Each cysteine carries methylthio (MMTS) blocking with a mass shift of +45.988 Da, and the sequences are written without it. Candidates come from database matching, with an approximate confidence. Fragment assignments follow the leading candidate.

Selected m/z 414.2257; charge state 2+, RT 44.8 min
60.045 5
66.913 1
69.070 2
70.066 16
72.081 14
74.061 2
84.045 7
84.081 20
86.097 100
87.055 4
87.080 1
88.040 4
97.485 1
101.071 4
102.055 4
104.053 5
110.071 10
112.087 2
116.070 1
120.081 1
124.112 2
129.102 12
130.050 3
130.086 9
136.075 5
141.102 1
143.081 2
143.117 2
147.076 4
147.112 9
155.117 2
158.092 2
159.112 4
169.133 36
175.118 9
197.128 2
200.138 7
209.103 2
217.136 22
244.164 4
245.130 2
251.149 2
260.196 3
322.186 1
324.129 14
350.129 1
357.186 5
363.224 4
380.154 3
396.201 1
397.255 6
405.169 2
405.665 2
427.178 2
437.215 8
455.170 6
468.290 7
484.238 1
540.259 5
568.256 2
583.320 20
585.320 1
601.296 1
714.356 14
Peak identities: 86.097 is L/I immonium; 217.136 is a2; 583.320 is y5; 84.081 is K-NH3 immonium; 324.129 is int DAH; 714.356 is y6; 129.102 is y1-H2O; 110.071 is H immonium; 130.086 is y1-NH3; 147.112 is y1; 437.215 is int DAHL; 468.290 is y4; 455.170 is int MDAH; 397.255 is y3; 540.259 is a5; 104.053 is M immonium; 88.040 is D immonium; 260.196 is y2; 251.149 is int HL; 568.256 is b5; 209.103 is int AH; 245.130 is b2; 322.186 is int AHL
Peptide matches:
1) LMDAHLK (0.99)
Modifications: none; Error: -0.3 ppm; Matched intensity: 62%; Protein's organism: Saccharomyces cerevisiae; Order taken from the database: none

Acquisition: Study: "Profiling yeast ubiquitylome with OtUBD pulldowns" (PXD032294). The sample was prepared from Saccharomyces cerevisiae. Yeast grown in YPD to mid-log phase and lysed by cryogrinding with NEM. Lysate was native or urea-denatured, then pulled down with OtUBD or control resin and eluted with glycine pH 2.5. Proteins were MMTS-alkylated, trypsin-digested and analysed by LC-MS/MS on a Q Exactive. Protease for the digest: trypsin. Source instrument: Q Exactive.